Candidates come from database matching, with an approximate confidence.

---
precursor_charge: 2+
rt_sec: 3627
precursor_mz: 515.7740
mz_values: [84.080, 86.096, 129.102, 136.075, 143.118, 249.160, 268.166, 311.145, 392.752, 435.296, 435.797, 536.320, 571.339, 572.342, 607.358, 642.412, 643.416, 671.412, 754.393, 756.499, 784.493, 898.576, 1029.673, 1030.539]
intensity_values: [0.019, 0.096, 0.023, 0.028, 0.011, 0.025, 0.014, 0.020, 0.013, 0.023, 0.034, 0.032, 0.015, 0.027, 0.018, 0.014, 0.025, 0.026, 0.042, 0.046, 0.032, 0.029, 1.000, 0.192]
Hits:
#1 YIM(ox)APGLLH	fairly confident
PTMs: oxidation on M3
Calculated mass: 1029.5317 Da
Bond coverage: 3 of 8
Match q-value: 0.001
Protein match: Ubiquitin-associated protein 2-like (UBAP2L, Q14157)
Protein's organism: Homo sapiens
Precursor neutral mass: 1029.533 Da
Order not fixed by the main ion series: Y1-I2, P5-H9
What each peak is: [(536.320, "y5"), (607.358, "y6"), (754.393, "y7"), (249.160, "a2"), (1030.539, "p"), (86.096, "imm L/I"), (136.075, "imm Y")]

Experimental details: Origin (species): Homo sapiens. Sample details: run type: fraction series; strain: SK-N-MC expressing HLA-A*02:01; material: cells; health: Ewing sarcoma; treatment: untreated; extract: HLA class I peptides (bb7.2 immunoprecipitation); fraction: 4. Keep in mind that nobody digested this sample with a protease before measuring it. Which instrument? Orbitrap Fusion.